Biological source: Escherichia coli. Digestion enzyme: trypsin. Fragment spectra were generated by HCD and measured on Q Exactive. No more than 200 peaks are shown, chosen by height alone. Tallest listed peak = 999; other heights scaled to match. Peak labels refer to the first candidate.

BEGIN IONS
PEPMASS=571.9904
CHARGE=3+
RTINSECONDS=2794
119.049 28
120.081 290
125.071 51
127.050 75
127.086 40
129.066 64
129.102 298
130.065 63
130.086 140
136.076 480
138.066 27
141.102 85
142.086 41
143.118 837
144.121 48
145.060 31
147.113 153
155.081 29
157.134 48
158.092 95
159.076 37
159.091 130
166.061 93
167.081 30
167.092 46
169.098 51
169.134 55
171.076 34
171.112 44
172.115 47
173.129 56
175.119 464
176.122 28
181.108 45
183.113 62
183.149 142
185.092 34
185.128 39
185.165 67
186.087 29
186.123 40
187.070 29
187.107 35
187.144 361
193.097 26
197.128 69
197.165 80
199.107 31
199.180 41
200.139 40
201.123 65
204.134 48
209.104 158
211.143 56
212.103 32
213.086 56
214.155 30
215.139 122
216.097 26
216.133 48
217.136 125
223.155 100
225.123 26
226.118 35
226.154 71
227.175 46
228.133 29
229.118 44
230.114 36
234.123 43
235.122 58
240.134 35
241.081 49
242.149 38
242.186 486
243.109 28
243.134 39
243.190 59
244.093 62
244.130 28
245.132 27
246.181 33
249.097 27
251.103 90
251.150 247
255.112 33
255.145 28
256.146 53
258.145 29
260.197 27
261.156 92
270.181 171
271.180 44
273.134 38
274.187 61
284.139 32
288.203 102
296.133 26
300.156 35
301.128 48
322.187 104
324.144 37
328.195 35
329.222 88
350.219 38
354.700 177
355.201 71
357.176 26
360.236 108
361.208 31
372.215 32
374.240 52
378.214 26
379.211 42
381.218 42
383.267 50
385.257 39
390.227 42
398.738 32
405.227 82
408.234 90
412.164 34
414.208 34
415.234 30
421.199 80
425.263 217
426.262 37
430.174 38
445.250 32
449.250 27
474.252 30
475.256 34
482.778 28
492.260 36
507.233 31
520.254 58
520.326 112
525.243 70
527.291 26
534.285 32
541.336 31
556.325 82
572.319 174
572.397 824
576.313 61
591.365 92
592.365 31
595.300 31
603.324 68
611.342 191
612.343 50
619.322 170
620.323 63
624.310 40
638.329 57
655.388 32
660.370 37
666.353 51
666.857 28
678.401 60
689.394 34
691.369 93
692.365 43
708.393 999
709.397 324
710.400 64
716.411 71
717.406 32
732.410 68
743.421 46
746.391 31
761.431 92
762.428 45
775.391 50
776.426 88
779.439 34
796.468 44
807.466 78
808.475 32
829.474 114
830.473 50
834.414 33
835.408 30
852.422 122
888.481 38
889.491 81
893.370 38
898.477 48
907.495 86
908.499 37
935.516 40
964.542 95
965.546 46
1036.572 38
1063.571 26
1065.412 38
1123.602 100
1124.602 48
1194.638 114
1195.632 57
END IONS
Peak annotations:
y5: 708.393
a1: 143.118
a2: 242.186
y1: 175.119
y5+i: 709.397
internal IH: 251.150
y3: 425.263
y4: 611.342
y5^2: 354.700
b2: 270.181
internal HA: 209.104
imm(W): 159.091
y10: 1194.638
b4: 520.326
internal IHA: 322.187
y2: 288.203
internal IH-CO: 223.155
y9: 1123.602
y1-NH3: 158.092
y5-NH3: 691.369
b7-H2O: 761.431
b5: 591.365
y3-NH3: 408.234
b8: 907.495
b8-H2O: 889.491
internal PWH: 421.199
y6: 807.466
y5^2+i: 355.201
internal VP: 197.128
y5+2i: 710.400
b6: 678.401
a2+i: 243.190
y10+i: 1195.632
internal VP-CO: 169.134
internal PW-CO: 256.146
y11^2: 666.353
y4+i: 612.343
b3: 383.267
y9+i: 1124.602
a1+i: 144.121
internal HA-CO: 181.108
b7-H2O+i: 762.428
b1: 171.112
y2-NH3: 271.180
b7-H2O^2: 381.218
b7^2: 390.227
internal QV-CO: 200.139
y7: 935.516
y8: 1036.572
internal VIH: 350.219
internal AS: 159.076
y3+i: 426.262
b8+i: 908.499
internal WH: 324.144
internal TQ: 230.114
b7: 779.439
b8-H2O^2: 445.250
y6+i: 808.475
internal PWHL: 534.285
internal TQ-H2O: 212.103
internal PW: 284.139
b5+i: 592.365
internal QV: 228.133
y1+i: 176.122
y11^2+i: 666.857
Putative peptide: (cam)-LVIHASTQVPWHLR (confidence 0.85)
Molecular formula: C79H124N24O19; Calculated mass: 1712.9475 Da; Precursor mass error: +1.1 ppm; Intensity explained: 45%; Backbone bonds with an ion: 13 of 13; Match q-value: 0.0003; Protein: Probable hypoxanthine oxidase XdhD (xdhD, Q8XD64); Protein positions: 407-420; Order not shown by the fragments: none